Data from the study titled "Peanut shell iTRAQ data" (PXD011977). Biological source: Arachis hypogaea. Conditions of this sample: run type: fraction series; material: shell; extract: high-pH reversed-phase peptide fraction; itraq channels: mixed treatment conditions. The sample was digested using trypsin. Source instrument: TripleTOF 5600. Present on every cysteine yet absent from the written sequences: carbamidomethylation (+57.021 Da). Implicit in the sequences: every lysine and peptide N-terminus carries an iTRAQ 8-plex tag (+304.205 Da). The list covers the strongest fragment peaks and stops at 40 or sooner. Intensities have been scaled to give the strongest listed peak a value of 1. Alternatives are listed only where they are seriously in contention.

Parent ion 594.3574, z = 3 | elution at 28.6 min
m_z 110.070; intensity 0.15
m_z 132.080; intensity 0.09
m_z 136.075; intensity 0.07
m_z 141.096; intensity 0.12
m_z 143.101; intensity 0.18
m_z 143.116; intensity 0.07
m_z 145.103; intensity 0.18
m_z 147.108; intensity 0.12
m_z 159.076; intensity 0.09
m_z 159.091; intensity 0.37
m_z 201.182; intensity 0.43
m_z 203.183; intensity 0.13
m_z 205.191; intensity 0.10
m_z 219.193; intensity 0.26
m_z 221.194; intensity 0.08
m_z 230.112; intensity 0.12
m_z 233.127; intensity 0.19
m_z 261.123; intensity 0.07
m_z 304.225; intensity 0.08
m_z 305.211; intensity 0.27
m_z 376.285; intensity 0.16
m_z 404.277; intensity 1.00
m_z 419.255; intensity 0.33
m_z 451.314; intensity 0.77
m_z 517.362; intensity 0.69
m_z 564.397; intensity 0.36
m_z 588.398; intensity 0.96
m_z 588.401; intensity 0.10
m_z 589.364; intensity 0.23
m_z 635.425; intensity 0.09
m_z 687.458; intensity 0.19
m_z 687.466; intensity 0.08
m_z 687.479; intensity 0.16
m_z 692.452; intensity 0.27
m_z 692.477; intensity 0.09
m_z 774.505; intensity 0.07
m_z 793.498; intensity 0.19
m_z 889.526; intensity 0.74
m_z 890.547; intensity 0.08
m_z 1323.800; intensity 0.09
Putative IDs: {"VIAVSDVTGAIK": 0.99}
Formula: C66[13C]14H141N19[15N]2O23; Error: -23.3 ppm; Share of listed intensity explained: 51%; Bonds covered: 11 of 11; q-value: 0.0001
Peak labels: 159.08 -> TG internal; 230.11 -> TGA internal; 305.21 -> intact tag; 376.29 -> a(1); 404.28 -> b(1); 451.31 -> y(1); 517.36 -> b(2); 564.40 -> y(2); 588.40 -> b(3); 635.43 -> y(3); 687.47 -> b(4); 692.45 -> y(4); 774.51 -> b(5); 793.50 -> y(5); 889.53 -> b(6)